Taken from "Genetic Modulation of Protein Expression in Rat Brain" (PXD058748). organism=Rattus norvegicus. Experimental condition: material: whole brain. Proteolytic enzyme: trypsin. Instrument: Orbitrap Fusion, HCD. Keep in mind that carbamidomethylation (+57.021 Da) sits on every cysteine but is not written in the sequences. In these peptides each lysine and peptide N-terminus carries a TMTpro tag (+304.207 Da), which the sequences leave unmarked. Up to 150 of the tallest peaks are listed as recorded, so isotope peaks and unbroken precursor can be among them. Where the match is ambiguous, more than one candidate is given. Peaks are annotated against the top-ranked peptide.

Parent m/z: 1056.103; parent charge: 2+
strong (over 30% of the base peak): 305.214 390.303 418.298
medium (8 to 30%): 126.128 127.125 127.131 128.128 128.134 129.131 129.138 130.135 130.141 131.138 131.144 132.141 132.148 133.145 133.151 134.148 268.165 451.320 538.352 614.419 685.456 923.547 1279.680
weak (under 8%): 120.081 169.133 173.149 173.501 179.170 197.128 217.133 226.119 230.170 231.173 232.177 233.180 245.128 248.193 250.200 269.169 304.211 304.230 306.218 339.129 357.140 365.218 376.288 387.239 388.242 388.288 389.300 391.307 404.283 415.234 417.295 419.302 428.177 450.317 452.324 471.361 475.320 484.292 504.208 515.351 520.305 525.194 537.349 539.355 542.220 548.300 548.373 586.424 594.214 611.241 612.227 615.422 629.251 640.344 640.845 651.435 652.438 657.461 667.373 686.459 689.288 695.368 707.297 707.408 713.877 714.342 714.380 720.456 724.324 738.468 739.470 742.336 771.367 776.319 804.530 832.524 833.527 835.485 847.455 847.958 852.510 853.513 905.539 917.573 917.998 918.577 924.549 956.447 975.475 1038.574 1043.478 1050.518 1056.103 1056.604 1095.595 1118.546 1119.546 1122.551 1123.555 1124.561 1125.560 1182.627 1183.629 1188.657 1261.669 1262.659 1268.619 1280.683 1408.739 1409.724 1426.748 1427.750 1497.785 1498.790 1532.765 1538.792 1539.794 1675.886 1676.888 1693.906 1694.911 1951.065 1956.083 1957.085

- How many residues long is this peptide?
  Peptide length = 15 residues.

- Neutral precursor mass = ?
  Evaluating 2 × (m/z − 1.00728) gives 2110.191 Da.

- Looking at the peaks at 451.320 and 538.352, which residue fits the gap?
  Measured gap 87.032 versus residue mass 87.032: a match to serine (S).

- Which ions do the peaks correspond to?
  120.081	imm(F)
126.128	tag reporter
127.125	tag reporter
127.131	tag reporter
128.128	tag reporter
128.134	tag reporter
129.131	tag reporter
129.138	tag reporter
130.135	tag reporter
130.141	tag reporter
131.138	tag reporter
131.144	tag reporter
132.141	tag reporter
132.148	tag reporter
133.145	tag reporter
133.151	tag reporter
134.148	tag reporter
169.133	PV-CO internal
197.128	PV internal
217.133	FP-CO internal
245.128	FP internal
268.165	PVA internal
269.169	PVA internal M+1
305.214	tag ion
306.218	tag ion M+1
357.140	PSGD internal
390.303	a1
391.307	a1 M+1
415.234	PVAF internal
418.298	b1
419.302	b1 M+1
428.177	PSGDA internal
451.320	y1
452.324	y1 M+1
515.351	b2
538.352	y2
539.355	y2 M+1
542.220	PSGDAN internal
548.300	y8 2+
586.424	a3
614.419	b3
615.422	b3 M+1
640.344	y10 2+
640.845	y10 2+ M+1
651.435	y3
652.438	y3 M+1
657.461	a4
685.456	b4
686.459	b4 M+1
713.877	y11 2+
714.380	y11 2+ M+1
720.456	y4-H2O
738.468	y4
739.470	y4 M+1
804.530	a5
832.524	b5
833.527	b5 M+1
835.485	y5-NH3
847.455	y14 2+
847.958	y14 2+ M+1
852.510	y5
853.513	y5 M+1
905.539	y6-H2O
923.547	y6
924.549	y6 M+1
1038.574	y7
1056.103	precursor 2+
1056.604	precursor 2+ M+1
1095.595	y8
1182.627	y9
1183.629	y9 M+1
1188.657	b9
1261.669	y10-H2O
1279.680	y10
1280.683	y10 M+1
1408.739	y11-H2O
1409.724	y11-NH3
1426.748	y11
1427.750	y11 M+1
1497.785	y12
1498.790	y12 M+1
1675.886	y14-H2O
1676.888	y14-NH3
1693.906	y14
1694.911	y14 M+1

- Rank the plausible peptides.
  IPVAFPSGDANSLSK
Probability: 0.99
Next best: n/a

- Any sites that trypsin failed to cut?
  None present.

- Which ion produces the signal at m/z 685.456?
  The peak at m/z 685.456 is assigned to b4, which represents the first 4 residues (IPVA), charge 1+.

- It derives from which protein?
  Dmx-like 2 (Dmxl2, F1M3W5), residues 546 to 560; it is shared, with other genes numbering 1.

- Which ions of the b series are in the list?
  b1, b2, b3, b4, b5 and b9.